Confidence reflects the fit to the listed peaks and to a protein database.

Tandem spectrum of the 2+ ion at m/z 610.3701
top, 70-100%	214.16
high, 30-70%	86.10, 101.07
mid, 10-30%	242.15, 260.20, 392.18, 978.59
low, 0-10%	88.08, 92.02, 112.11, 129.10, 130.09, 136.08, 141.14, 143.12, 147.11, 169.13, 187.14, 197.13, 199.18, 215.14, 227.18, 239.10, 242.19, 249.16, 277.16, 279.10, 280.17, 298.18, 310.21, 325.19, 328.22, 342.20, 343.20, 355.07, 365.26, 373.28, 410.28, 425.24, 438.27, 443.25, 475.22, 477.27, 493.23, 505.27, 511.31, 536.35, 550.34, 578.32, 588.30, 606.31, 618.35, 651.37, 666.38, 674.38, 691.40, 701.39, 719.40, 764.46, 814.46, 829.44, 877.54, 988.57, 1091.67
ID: [Carbamidomethyl]-ALTLLDYLIK
Certainty: 0.45
Runners-up: [Carbamidomethyl]-ALTLLDYLLK - 0.45
Mass alone cannot separate the I and L versions.
Measured neutral mass: 1218.726 Da
Fragment matches, taking the likeliest candidate: 86.10 (L/I immonium); 101.07 (a1); 129.10 (y1-H2O); 130.09 (y1-NH3); 136.08 (Y immonium); 147.11 (y1); 187.14 (internal LT-CO); 197.13 (internal LT-H2O); 199.18 (internal LL-CO); 214.16 (a2); 215.14 (internal LT); 227.18 (internal LL); 242.15 (b2); 242.19 (y2-H2O); 249.16 (internal YL-CO); 260.20 (y2); 277.16 (internal YL); 279.10 (internal DY); 310.21 (internal LTL-H2O); 325.19 (b3-H2O); 328.22 (internal LTL); 342.20 (internal LLD); 343.20 (b3); 373.28 (y3); 392.18 (internal LDY); 438.27 (b4-H2O); 443.25 (internal TLLD); 505.27 (internal LLDY); 536.35 (y4); 651.37 (y5); 666.38 (b6-H2O); 764.46 (y6); 829.44 (b7-H2O); 877.54 (y7); 978.59 (y8); 1091.67 (y9)

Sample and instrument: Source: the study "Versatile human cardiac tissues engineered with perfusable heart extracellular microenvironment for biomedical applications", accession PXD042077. The sample originates from Sus scrofa domesticus. Recorded for this sample: material: decellularized heart extracellular matrix hydrogel. The digest was prepared with trypsin. Instrument: Q Exactive HF (fragmentation by HCD).